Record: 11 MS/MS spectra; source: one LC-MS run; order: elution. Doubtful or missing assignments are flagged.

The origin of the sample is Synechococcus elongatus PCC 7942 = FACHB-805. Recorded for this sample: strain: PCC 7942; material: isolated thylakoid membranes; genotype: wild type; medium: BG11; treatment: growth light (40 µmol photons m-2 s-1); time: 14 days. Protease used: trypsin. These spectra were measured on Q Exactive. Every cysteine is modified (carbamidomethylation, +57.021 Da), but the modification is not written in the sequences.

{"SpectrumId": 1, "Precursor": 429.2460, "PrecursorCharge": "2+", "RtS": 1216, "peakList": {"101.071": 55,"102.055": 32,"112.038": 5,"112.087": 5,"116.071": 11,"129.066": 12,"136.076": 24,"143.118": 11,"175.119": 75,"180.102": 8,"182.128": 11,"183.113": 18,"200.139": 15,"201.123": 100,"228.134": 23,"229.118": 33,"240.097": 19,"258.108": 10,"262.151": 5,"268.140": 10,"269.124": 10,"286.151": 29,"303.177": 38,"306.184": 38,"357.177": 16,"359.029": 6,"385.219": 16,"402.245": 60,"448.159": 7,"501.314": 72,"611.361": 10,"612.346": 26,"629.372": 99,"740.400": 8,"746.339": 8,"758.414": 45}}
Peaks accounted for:
a2 201.12
y5 629.37
y1 175.12
y4 501.31
y3 402.25
imm. Q 101.07
y6 758.41
y2 303.18
b2 229.12
imm. E 102.06
y2-NH3 286.15
y5-NH3 612.35
int. QV 228.13
int. EQ-H2O 240.10
b3 357.18
y3-NH3 385.22
int. QV-CO 200.14
int. EQ 258.11
y6-H2O 740.40
imm. R-NH3 112.09
Rank 1: VEQVVQR
How sure: 99%
Also possible: none
Chemical formula: C36H64N12O12; Monoisotopic mass: 856.4767 Da; Precursor mass error: +0.9 ppm; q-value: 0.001; Precursor neutral mass: 856.477 Da

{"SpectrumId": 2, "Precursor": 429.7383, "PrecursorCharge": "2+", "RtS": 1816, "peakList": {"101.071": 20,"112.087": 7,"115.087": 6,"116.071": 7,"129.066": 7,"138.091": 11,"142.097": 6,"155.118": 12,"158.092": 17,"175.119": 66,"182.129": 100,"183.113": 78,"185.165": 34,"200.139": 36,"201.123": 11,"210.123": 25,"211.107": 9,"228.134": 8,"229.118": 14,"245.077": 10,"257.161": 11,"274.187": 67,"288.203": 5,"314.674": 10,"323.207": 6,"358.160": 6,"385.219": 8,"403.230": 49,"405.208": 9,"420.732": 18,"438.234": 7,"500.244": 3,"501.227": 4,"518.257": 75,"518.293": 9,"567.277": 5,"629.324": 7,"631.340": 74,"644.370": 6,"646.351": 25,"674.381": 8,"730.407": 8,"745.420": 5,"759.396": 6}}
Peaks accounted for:
y4 518.26
y5 631.34
y2 274.19
y1 175.12
y3 403.23
a2 200.14
b2-H2O 210.12
a1 101.07
parent-H2O²⁺ 420.73
y1-NH3 158.09
int. LD 229.12
y2-NH3 257.16
int. LD-CO 201.12
int. DE 245.08
b2-NH3 211.11
b2 228.13
y3-H2O 385.22
y6 730.41
b4-H2O 438.23
imm. R-NH3 112.09
int. LDE 358.16
b3-H2O 323.21
b5-H2O 567.28
y4-NH3 501.23
y4-H2O 500.24
Rank 1: QVLDEVR
How sure: 99%
Also possible: none
Chemical formula: C36H63N11O13; Monoisotopic mass: 857.4607 Da; Precursor mass error: +1.6 ppm; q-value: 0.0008; Precursor neutral mass: 857.462 Da

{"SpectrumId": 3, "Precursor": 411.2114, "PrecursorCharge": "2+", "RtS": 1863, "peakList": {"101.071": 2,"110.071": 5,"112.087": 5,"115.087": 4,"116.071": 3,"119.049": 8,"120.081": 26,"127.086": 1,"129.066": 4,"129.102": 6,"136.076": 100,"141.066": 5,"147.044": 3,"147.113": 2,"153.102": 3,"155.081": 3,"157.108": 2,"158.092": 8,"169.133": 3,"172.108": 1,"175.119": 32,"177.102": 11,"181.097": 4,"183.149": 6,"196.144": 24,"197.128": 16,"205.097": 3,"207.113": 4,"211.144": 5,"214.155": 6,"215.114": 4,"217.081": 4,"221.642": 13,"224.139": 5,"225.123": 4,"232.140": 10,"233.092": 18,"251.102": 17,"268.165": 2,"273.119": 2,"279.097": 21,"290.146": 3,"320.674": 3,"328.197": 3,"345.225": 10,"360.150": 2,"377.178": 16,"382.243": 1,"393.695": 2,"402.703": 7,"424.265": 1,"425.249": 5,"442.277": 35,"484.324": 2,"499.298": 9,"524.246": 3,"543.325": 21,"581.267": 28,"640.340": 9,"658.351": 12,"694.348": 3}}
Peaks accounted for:
imm. Y 136.08
y4 442.28
y1 175.12
b2 279.10
y5 543.33
a2 251.10
y4²⁺ 221.64
y6 658.35
y2 232.14
y3 345.23
y6-H2O 640.34
y1-NH3 158.09
int. PL-CO 183.15
imm. R-NH3 112.09
int. PL 211.14
y4-NH3 425.25
y2-NH3 215.11
int. DT 217.08
y3-NH3 328.20
y6-H2O²⁺ 320.67
y1-H2O 157.11
int. PLG 268.17
y4-H2O 424.27
Rank 1: YDTPLGR
How sure: 99%
Also possible: none
Chemical formula: C36H56N10O12; Monoisotopic mass: 820.4079 Da; Precursor mass error: +0.4 ppm; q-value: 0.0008; Precursor neutral mass: 820.408 Da

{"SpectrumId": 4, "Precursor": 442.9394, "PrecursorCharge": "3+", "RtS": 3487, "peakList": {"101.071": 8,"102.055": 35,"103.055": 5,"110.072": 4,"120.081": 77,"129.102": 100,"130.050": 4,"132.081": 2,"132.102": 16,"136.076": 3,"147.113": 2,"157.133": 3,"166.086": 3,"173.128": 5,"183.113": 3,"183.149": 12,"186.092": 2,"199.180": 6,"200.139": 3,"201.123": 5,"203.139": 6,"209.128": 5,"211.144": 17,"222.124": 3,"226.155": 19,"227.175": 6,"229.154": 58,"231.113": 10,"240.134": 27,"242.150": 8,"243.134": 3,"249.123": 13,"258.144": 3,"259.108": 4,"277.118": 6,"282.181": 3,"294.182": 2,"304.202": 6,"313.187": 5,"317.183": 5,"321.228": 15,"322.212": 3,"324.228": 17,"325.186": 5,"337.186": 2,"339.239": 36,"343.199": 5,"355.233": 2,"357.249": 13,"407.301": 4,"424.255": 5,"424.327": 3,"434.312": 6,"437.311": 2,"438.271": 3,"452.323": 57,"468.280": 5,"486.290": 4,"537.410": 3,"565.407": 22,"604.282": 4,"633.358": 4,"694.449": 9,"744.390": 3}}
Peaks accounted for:
imm. F 120.08
y2 229.15
b4 452.32
b3 339.24
imm. E 102.06
int. EK-H2O 240.13
b5 565.41
b2 226.16
y2-H2O 211.14
int. PIL 324.23
y1 132.10
b3-H2O 321.23
int. EF-CO 249.12
y3 357.25
b6 694.45
b4-H2O 434.31
int. EF 277.12
int. IL-CO 199.18
int. IL 227.18
y4-H2O 468.28
y5²⁺ 317.18
b2-NH3 209.13
y4 486.29
y5 633.36
int. EF-H2O 259.11
b3-NH3 322.21
a5 537.41
y6-H2O 744.39
a4 424.33
int. EK 258.14
int. LE 243.13
int. PILL 437.31
Rank 1: KPILLEFEKPL
How sure: 99%
Also possible: none
Chemical formula: C65H107N13O16; Monoisotopic mass: 1325.7959 Da; Precursor mass error: +0.4 ppm; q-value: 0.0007; Precursor neutral mass: 1325.796 Da

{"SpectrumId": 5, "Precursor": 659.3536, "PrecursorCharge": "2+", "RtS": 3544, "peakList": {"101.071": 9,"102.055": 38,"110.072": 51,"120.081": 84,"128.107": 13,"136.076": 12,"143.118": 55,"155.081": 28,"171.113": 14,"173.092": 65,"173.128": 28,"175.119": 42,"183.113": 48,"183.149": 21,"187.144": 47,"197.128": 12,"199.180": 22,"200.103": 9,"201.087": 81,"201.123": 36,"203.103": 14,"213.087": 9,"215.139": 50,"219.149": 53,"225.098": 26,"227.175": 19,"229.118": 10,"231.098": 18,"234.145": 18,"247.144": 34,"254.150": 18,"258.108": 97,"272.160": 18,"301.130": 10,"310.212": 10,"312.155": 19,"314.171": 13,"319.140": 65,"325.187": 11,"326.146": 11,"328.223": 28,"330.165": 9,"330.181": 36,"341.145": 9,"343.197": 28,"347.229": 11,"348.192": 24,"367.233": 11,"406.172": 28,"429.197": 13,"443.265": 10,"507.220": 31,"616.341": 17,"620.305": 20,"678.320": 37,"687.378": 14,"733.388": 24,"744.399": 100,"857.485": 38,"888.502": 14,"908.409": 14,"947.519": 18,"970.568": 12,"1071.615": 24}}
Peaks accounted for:
b3 258.11
b2 201.09
y2 319.14
a2 173.09
imm. H 110.07
imm. E 102.06
y4 507.22
int. ITI 328.22
y3 406.17
y6 733.39
y5 620.31
int. GIT 272.16
int. GIT-H2O 254.15
y8 947.52
imm. Y 136.08
int. TSH 326.15
int. ITI-H2O 310.21
y2-H2O 301.13
Rank 1: AEGITILITSHY
How sure: 99%
Also possible: none
Chemical formula: C60H96N14O19; Monoisotopic mass: 1316.6976 Da; Precursor mass error: -3.8 ppm; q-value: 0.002; Precursor neutral mass: 1316.693 Da

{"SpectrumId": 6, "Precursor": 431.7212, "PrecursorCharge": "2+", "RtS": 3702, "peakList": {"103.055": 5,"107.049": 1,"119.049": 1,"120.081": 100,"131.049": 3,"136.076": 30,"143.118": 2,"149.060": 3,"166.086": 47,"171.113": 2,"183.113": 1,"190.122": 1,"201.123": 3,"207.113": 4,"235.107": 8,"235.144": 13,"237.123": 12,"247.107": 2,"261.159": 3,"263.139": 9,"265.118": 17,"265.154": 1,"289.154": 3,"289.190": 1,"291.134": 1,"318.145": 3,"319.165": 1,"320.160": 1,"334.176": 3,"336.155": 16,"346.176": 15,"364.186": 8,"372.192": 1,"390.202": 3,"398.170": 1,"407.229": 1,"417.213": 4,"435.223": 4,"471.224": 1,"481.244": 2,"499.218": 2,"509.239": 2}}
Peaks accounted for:
imm. F 120.08
y1 166.09
imm. Y 136.08
int. TY 265.12
int. TYA 336.16
b3-H2O 346.18
a2 235.14
int. TY-CO 237.12
b2 263.14
b3 364.19
int. YA 235.11
int. VTYA 435.22
int. YA-CO 207.11
int. TYA-H2O 318.15
int. YAV 334.18
int. VT 201.12
int. TY-H2O 247.11
b4-H2O 509.24
y4-H2O 481.24
int. AV-CO 143.12
int. AV 171.11
int. VT-H2O 183.11
y2 265.15
Rank 1: YVTYAVF
How sure: 85%
Also possible: none
Chemical formula: C44H59N7O11; Monoisotopic mass: 861.4273 Da; Precursor mass error: +0.7 ppm; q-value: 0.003; Precursor neutral mass: 861.428 Da

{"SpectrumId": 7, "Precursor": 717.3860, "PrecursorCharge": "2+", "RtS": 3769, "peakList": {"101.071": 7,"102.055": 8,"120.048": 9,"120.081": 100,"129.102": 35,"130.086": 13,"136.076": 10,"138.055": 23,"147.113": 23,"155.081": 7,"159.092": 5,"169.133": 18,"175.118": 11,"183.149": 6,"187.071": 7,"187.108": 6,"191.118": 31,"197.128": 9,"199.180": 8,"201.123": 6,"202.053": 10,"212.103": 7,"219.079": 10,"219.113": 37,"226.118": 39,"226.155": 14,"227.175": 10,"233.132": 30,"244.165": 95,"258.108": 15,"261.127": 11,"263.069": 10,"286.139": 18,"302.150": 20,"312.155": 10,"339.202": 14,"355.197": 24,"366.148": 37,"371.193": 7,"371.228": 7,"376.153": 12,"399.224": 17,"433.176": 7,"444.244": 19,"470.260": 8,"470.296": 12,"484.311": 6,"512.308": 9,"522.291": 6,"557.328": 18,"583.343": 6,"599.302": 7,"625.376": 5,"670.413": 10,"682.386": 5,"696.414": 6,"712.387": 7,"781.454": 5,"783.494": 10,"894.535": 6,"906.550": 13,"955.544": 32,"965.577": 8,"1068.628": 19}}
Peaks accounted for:
imm. F 120.08
y2 244.17
b3 366.15
b2 219.11
y1-H2O 129.10
y9 955.54
a2 191.12
int. M[+15.9949]L-CO 233.13
y3-H2O 355.20
y1 147.11
b3-CH4SO 302.15
y4 444.24
y10 1068.63
int. LGD 286.14
y5 557.33
int. LGDL 399.22
y2-H2O 226.16
y1-NH3 130.09
int. M[+15.9949]L 261.13
y7 783.49
int. LI 227.18
y6 670.41
int. AM[+15.9949] 219.08
imm. E 102.06
int. LI-CO 199.18
int. M[+15.9949]LGD 433.18
Rank 1: FAM[+15.9949]LGDLIIAEPK
How sure: 90%
Also possible: none
Chemical formula: C66H108N14O19S; Monoisotopic mass: 1432.7636 Da; Precursor mass error: -4.3 ppm; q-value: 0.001; Precursor neutral mass: 1432.757 Da

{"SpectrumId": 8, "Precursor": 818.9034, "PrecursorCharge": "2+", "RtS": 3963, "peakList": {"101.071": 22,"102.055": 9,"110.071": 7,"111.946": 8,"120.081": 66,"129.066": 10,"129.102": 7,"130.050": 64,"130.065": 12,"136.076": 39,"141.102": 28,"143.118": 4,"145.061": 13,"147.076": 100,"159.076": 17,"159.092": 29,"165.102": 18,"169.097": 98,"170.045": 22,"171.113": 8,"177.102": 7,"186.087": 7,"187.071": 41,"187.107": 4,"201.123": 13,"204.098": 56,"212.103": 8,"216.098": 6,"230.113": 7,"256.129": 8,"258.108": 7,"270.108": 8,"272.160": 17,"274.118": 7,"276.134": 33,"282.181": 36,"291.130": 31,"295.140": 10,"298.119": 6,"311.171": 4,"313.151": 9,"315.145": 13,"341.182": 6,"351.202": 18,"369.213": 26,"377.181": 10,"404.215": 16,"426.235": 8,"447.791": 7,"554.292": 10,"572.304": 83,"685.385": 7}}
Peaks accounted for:
y1 147.08
int. PA 169.10
y6 572.30
imm. F 120.08
y1-NH3 130.05
y2 204.10
y2-NH3 187.07
int. LPA 282.18
b2 276.13
y3 291.13
imm. W 159.09
int. PA-CO 141.10
int. SLPA 369.21
imm. Q 101.07
int. ALS 272.16
y4 404.22
int. WQ 315.15
int. SG 145.06
int. SL 201.12
b3 377.18
y1-H2O 129.07
y6-H2O 554.29
int. QT-H2O 212.10
int. QSLP 426.24
int. QT 230.11
y2-H2O 186.09
int. SW 274.12
y7 685.39
int. QS 216.10
Rank 1: FQTSSWQSLPALSGQ
How sure: 99%
Also possible: none
Chemical formula: C73H109N19O24; Monoisotopic mass: 1635.7893 Da; Precursor mass error: +1.8 ppm; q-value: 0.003; Precursor neutral mass: 1635.792 Da

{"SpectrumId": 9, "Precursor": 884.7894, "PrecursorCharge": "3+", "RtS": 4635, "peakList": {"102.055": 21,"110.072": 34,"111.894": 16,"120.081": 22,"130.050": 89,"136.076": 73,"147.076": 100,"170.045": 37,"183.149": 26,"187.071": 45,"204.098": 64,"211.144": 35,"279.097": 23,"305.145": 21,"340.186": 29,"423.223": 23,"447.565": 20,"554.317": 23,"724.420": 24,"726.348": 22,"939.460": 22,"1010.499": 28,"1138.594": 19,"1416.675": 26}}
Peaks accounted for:
y1 147.08
y1-NH3 130.05
imm. Y 136.08
y2 204.10
y2-NH3 187.07
b2 211.14
imm. H 110.07
int. PLE 340.19
y11 1010.50
b13 1416.68
a2 183.15
b7 724.42
b5 554.32
int. DY 279.10
y8 726.35
y10 939.46
imm. E 102.06
y3 305.15
b11 1138.59
Rank 1: LPLETLGLEGDYDILANVHGGGLTGQ
How sure: 90%
Also possible: none
Chemical formula: C117H186N30O40; Monoisotopic mass: 2651.3443 Da; Precursor mass error: +0.8 ppm; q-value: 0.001; Precursor neutral mass: 2651.346 Da

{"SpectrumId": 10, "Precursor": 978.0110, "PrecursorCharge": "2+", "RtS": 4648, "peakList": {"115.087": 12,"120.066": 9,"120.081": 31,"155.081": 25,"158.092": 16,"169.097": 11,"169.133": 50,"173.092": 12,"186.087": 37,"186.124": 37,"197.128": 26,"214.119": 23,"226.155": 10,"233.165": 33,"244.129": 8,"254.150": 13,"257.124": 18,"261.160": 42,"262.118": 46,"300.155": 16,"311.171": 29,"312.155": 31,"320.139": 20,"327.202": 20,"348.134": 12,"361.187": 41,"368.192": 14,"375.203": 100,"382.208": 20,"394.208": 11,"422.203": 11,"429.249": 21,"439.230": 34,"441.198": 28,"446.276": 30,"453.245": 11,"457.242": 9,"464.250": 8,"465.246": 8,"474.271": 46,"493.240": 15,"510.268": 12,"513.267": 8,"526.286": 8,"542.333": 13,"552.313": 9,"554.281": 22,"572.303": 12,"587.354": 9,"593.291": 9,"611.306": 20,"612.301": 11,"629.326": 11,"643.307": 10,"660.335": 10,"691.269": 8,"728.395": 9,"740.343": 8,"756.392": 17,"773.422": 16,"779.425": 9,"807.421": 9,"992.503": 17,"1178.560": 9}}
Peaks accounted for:
b3 375.20
b4 474.27
b2 261.16
int. FNV 361.19
a2 233.17
imm. F 120.08
int. PVD 312.16
a4 446.28
int. PVN 311.17
int. EPVD 441.20
int. PVDEL 554.28
int. PVNA 382.21
int. PVDELG 611.31
int. NVL 327.20
int. NAA 257.12
b7-NH3 756.39
b7 773.42
int. LGE 300.16
int. GPVN 368.19
int. GPV 254.15
y2-H2O 173.09
y6 572.30
int. PVNAA 453.25
y7-NH3 612.30
y7 629.33
b4-NH3 457.24
b5 587.35
y1 120.07
y3-H2O 244.13
Rank 1: IFNVLGEPVDELGPVNAAT
How sure: 90%
Also possible: none
Chemical formula: C88H139N21O29; Monoisotopic mass: 1954.0048 Da; Precursor mass error: +1.4 ppm; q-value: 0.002; Precursor neutral mass: 1954.007 Da

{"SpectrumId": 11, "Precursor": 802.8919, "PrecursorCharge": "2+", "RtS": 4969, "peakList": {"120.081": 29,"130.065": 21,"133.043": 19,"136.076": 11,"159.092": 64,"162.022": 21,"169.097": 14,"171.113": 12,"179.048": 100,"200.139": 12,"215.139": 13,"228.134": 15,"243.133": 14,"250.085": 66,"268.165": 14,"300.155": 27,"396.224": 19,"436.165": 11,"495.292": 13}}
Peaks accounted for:
y1 179.05
y2 250.09
imm. W 159.09
imm. F 120.08
b3 300.16
int. PAVQ 396.22
imm. C(cam) 133.04
int. VQ 228.13
b2 243.13
int. PA 169.10
int. PAV 268.17
a2 215.14
int. PAVQV 495.29
int. GL 171.11
int. VQ-CO 200.14
y3 436.17
Rank 1: IEGLFDPAVQVWAC
How sure: 80%
Also possible: none
Precursor neutral mass: 1603.769 Da